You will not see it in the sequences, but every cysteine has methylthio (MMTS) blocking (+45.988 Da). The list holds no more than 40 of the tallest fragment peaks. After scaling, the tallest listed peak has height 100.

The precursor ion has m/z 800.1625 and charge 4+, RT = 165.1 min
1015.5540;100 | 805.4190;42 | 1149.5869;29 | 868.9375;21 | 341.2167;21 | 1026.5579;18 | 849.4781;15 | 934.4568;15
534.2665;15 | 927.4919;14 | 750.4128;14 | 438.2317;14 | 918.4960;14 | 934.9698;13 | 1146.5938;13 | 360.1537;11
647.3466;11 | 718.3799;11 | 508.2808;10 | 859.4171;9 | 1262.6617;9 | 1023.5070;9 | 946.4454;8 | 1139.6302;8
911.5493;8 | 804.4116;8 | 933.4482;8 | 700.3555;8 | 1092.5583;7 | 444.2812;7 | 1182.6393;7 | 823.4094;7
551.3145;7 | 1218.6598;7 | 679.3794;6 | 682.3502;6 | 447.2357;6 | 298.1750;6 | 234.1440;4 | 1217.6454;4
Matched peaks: 447.24 y4, 534.27 y5, 647.35 y6, 718.38 y7, 805.42 y8, 918.50 y9, 1015.55 y10, 508.28 y10++, 1146.59 y11, 1217.65 y12, 911.55 b8, 804.41 b14++, 868.94 b15++, 934.46 b16++, 298.18 int. PIS
Proposed peptides:
- EAIKDKLIEFGFTDEMIAMPISALSGGWK (confidence 90%)
PTMs: none; Precursor mass error: +0.6 ppm; Bonds covered: 13 of 28; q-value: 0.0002; Measured neutral mass: 3196.621 Da; Order not fixed by the main ion series: E1-I8, E9-D14, G26-K29

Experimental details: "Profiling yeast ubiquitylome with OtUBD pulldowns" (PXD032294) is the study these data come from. The specimen is from Saccharomyces cerevisiae. Recorded for this sample: material: whole cell lysate, affinity pulldown eluate; medium: YPD; time: mid-exponential phase. Peptides were generated by digestion with trypsin. The mass spectrometer was Q Exactive.